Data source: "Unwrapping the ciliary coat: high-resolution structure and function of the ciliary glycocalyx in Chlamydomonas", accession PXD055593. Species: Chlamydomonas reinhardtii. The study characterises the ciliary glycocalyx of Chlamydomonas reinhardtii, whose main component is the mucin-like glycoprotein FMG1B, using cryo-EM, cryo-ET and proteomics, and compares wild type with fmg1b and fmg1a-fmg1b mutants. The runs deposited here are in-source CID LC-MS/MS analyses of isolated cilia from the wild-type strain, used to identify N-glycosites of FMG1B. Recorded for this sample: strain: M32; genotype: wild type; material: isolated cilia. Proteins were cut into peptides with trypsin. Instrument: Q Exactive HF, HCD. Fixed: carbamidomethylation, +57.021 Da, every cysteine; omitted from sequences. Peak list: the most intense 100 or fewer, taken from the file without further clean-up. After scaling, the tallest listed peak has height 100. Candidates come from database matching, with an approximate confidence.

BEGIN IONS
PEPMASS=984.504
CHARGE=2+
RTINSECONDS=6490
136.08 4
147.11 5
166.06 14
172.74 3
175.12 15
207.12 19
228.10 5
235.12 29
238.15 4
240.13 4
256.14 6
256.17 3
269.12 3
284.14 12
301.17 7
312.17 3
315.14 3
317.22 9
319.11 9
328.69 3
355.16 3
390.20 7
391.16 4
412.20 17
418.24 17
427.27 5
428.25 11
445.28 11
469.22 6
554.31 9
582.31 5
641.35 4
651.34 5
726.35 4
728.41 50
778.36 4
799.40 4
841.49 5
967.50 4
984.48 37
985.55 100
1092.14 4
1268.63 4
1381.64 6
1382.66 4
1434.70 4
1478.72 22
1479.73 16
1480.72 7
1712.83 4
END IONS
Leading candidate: GVVPHPGGGAFLTTGSDGSVR (moderate)
Precursor neutral mass: 1966.993 Da
Peak identities: y16 = 1478.72, y4 = 418.24, y16 iso1 = 1479.73, y1 = 175.12, y16 iso2 = 1480.72, y18 = 1712.83, b3-H2O = 238.15, y8 = 778.36, b3 = 256.17